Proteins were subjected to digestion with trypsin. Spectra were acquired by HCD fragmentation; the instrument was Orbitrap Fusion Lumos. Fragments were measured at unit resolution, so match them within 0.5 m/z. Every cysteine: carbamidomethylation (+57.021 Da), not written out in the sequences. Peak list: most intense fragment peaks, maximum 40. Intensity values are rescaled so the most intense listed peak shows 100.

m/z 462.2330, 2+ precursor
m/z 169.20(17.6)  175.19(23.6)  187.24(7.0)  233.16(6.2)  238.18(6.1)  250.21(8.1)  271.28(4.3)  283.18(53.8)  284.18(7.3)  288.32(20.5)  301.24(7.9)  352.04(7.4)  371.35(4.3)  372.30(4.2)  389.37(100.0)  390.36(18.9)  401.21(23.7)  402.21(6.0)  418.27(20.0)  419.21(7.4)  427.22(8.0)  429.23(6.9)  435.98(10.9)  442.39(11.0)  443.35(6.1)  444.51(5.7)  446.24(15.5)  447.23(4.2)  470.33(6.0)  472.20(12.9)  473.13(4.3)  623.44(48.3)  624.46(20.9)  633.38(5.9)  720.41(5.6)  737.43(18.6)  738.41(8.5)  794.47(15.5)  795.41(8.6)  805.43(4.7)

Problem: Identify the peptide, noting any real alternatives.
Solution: EGNYATLR - very high, 99%

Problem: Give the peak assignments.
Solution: 169.20: b2-H2O | 175.19: y1 | 187.24: b2 | 271.28: y2-NH3 | 283.18: b3-H2O | 288.32: y2 | 301.24: b3 | 371.35: y3-H2O | 389.37: y3 | 390.36: y3 isotope | 442.39: y4-H2O | 446.24: b4-H2O | 623.44: y5 | 624.46: y5 isotope | 720.41: y6-NH3 | 737.43: y6 | 738.41: y6 isotope | 794.47: y7 | 795.41: y7 isotope